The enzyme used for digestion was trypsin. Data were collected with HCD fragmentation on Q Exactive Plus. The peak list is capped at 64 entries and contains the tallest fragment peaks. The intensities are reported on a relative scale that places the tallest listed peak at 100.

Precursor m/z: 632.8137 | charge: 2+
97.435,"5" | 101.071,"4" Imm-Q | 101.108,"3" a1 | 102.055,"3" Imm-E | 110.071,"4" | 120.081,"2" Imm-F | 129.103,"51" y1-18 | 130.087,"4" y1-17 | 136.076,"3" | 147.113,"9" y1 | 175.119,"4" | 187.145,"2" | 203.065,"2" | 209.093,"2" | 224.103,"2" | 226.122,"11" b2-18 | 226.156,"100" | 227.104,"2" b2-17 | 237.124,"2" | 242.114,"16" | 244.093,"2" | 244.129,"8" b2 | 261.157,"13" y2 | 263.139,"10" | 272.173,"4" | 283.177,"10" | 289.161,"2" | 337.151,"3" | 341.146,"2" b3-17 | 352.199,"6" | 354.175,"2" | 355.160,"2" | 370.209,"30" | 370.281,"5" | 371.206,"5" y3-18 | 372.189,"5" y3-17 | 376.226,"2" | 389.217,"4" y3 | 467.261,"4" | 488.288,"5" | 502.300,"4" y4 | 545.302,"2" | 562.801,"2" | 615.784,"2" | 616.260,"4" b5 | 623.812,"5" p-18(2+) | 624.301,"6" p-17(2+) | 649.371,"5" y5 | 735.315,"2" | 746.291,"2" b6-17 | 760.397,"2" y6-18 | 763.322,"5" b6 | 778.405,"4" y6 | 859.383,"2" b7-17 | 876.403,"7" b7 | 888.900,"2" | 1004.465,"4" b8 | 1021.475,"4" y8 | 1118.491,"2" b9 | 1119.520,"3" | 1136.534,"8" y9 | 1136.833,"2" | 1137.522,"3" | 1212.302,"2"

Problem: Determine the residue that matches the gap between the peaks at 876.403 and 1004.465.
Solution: Spacing 128.062 -> glutamine (Q), residue mass 128.059.

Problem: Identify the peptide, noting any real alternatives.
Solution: KDNEEFLQNK
Assignment confidence: 99%
Could also be: none in contention

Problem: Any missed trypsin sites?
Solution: Cleavage did not occur after K1; the total is 1.

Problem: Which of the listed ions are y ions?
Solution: y1, y2, y3, y4, y5, y6, y8 and y9.